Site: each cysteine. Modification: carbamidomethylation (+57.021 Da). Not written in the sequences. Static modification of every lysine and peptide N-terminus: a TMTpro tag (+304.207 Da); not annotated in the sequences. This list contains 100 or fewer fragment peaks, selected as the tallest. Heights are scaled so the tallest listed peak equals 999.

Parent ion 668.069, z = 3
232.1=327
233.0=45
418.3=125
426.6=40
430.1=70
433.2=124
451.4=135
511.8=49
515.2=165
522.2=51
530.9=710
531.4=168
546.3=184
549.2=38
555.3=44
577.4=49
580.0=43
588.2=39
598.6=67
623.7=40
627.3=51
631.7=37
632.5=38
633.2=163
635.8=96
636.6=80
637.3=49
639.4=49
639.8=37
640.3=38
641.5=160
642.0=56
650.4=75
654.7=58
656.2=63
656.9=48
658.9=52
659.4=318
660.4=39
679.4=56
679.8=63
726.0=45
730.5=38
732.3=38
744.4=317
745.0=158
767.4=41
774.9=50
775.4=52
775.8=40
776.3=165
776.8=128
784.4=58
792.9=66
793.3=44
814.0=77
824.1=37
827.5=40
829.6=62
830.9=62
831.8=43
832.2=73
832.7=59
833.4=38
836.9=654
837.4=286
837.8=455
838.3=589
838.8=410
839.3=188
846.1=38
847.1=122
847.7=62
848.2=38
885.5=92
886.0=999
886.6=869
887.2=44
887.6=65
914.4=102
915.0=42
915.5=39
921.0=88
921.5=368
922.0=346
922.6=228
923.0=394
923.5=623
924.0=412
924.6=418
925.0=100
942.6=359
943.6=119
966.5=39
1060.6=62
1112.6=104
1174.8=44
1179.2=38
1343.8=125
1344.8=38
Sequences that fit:
1. IQIPADIKPADGR [99%]
Formula: C77[13C]14H154N20[15N]4O25
Monoisotopic mass: 2001.1868 Da
Explained intensity: 27%
Protein match: Phosphoserine aminotransferase (serC, A0A291QAX7)
Position in protein: 4-16
Taxon: Streptomyces formicae
Precursor neutral mass: 2001.185 Da
Fragment ions: y2 232.1; b1 or y4 418.3; y5 515.2; y7²⁺ 530.9; b2 546.3; b3 659.4; b3+i 660.4; b8²⁺ 744.4; b5 827.5; b11²⁺ 886.0; b12²⁺ 914.4; b6 942.6; b6+i 943.6; y7 1060.6; y10 1343.8; y10+i 1344.8

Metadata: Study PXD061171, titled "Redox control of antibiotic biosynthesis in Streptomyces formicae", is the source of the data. The biological source of the sample is Streptomyces formicae. Digestion: trypsin. Setup: Orbitrap Eclipse, CID. Expect fragment mass errors of up to 0.5 m/z.